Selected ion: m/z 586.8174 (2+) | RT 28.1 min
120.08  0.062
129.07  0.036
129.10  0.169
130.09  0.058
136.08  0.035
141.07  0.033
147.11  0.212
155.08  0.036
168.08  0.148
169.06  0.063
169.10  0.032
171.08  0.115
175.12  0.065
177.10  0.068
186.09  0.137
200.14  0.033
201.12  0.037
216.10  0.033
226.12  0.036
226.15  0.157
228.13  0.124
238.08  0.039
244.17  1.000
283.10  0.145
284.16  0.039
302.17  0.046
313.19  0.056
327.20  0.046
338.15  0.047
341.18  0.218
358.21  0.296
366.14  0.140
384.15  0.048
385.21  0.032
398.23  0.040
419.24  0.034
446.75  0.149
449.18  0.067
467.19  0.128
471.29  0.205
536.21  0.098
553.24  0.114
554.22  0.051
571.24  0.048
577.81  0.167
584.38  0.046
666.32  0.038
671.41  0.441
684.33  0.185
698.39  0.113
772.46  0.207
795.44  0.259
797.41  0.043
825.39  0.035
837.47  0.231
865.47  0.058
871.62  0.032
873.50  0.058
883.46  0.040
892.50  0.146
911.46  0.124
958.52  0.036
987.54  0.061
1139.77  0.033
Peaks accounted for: 147.11 = y1 +K, 244.17 = y2 +P, 358.21 = y3 +N, 471.29 = y4 +I, 584.38 = y5 +I, 671.41 = y6 +S, 772.46 = y7 +T, 873.50 = y8 +T, 987.54 = y9 +N, 186.09 = b2 +QG, 129.10 = y1-H2O, 130.09 = y1-NH3, 226.15 = y2-H2O, 341.18 = y3-NH3, 327.20 = y6-H2O++, 168.08 = b2-H2O, 169.06 = b2-NH3, 283.10 = b3-NH3, 384.15 = b4-NH3, 571.24 = b6-H2O, 684.33 = b7-H2O, 797.41 = b8-H2O, 911.46 = b9-H2O, 577.81 = parent-H2O++, 200.14 = int IN-CO, 201.12 = int SI, 216.10 = int NT, 228.13 = int IN, 284.16 = int TSI-H2O, 302.17 = int TSI
Match: QGNTTSIINPK
Estimated probability: 0.99
Elemental formula: C49H85N15O18
Theoretical neutral mass: 1171.6197 Da
Precursor mass error: +0.5 ppm
Share of listed intensity explained: 64%
Bonds covered: 9 of 10
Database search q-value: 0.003
From protein: Kinesin-like protein KIF1C (KIF1C, O43896)
Organism: Homo sapiens

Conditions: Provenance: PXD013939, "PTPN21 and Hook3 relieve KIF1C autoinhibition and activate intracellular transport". The sample originates from Homo sapiens. Experimental condition: material: purified recombinant KIF1C-GFP with PTPN21 FERM domain; treatment: PTPN21 FERM domain; salt: 150 mM NaCl. Proteins were subjected to digestion with trypsin. MS used: Orbitrap Fusion.